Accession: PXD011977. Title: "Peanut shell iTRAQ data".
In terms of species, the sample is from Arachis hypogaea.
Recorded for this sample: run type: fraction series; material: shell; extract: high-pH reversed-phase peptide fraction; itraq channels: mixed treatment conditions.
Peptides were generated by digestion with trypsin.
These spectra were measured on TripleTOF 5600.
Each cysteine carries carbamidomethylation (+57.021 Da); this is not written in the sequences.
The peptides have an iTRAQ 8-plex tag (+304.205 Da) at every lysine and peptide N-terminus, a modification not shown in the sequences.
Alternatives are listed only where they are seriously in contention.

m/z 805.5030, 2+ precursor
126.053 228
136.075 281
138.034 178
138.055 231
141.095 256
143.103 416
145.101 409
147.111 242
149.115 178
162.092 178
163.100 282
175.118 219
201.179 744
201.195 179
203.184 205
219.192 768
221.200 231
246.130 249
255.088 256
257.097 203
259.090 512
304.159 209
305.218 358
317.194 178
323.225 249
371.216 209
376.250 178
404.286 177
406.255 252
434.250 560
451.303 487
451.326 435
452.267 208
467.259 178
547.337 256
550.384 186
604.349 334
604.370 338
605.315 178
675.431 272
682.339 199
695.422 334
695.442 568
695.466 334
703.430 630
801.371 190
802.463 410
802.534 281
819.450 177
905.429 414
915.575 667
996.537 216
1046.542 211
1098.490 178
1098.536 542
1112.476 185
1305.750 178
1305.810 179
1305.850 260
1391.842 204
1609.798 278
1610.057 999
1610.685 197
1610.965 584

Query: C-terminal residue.
Lysine (K).

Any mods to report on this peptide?
No modifications to list.

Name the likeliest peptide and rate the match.
ELGVVLPFK
Estimated probability: 0.98
Alternatives: none in contention

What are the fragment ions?
- 406.255: a1
- 434.250: b1
- 451.326: y1
- 547.337: b2
- 604.370: b3
- 675.431: a4
- 695.442: y3
- 703.430: b4
- 915.575: b6

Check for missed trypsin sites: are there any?
None were missed.